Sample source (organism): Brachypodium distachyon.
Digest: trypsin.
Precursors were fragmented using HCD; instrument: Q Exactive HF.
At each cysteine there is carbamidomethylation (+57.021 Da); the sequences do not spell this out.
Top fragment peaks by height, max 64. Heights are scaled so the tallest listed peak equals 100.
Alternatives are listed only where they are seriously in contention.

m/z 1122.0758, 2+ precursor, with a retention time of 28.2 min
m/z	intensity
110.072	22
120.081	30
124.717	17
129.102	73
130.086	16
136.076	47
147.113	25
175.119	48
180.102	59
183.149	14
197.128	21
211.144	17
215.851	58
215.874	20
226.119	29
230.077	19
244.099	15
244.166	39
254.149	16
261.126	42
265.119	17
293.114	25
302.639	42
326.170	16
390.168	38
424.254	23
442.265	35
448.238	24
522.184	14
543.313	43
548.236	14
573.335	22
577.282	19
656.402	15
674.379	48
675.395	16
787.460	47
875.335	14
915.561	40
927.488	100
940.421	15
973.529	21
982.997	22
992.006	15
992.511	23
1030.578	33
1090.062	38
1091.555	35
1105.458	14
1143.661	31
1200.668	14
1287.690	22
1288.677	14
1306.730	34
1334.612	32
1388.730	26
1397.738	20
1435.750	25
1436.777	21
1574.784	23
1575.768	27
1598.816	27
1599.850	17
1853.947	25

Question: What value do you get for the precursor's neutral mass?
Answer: 2242.137 Da = 2 × (m/z − 1.00728).

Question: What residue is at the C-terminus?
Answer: That is arginine (R).

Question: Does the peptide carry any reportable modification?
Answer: Yes, this peptide carries oxidation on M2.

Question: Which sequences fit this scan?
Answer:
#1 LM(ox)EPGTYEYLDKITGELVR 99%

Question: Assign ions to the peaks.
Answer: 136.076 immonium Y, 175.119 y1, 197.128 b2-CH4SO, 261.126 b2, 326.170 b3-CH4SO, 390.168 b3, 548.236 PGTYE internal, 573.335 y5, 674.379 y6, 787.460 y7, 915.561 y8, 927.488 y16^2, 982.997 y17-H2O^2, 992.006 y17^2, 992.511 y17^2 M+1, 1030.578 y9, 1090.062 parent-CH4SO^2, 1143.661 y10, 1306.730 y11, 1435.750 y12, 1598.816 y13, 1853.947 y16

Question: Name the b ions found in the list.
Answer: b2 and b3.

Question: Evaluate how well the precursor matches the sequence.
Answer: The calculated m/z is 1122.0668, so the error is +8.0 ppm.